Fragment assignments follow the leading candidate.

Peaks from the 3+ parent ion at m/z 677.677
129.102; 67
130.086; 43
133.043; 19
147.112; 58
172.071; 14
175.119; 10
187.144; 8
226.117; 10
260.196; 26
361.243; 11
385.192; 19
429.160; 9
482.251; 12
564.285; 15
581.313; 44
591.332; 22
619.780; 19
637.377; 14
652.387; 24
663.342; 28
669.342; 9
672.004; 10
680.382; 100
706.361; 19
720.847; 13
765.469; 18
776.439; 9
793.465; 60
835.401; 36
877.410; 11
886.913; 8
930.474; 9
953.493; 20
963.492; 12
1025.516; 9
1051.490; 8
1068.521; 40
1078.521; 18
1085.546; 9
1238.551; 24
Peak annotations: y1-H2O = 129.102; y1-NH3 = 130.086; imm. C(cam) = 133.043; y1 = 147.112; b1 = 172.071; y2 = 260.196; y3 = 361.243; b3 = 385.192; b5-NH3 = 564.285; b5 = 581.313; y5 = 591.332; y10++ = 619.780; a6 = 652.387; prec-NH3+++ = 672.004; b6 = 680.382; y6 = 706.361; b12++ = 720.847; a7 = 765.469; b7-NH3 = 776.439; b7 = 793.465; y7 = 835.401; b15-H2O++ = 877.410; y16++ = 930.474; b8 = 953.493; y8 = 963.492; b9-NH3 = 1051.490; b9 = 1068.521; y9 = 1078.521; y10 = 1238.551
Plausible peptides:
  [+43.0058]-QGRPVVIC[+57.0215]DKEDTETIK [0.99]
Elemental formula: C84H143N25O31S
Calculated mass: 2030.0103 Da
Bond coverage: 13 of 16

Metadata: Sample: Homo sapiens. Conditions of this sample: clinical group: histologically normal; time: fetal; material: testis; extract: basic reversed-phase peptide fractionation; method: basic reversed-phase fractionation, LTQ Orbitrap Elite; fraction: 10. Digestion enzyme: trypsin. MS/MS fragmentation: HCD.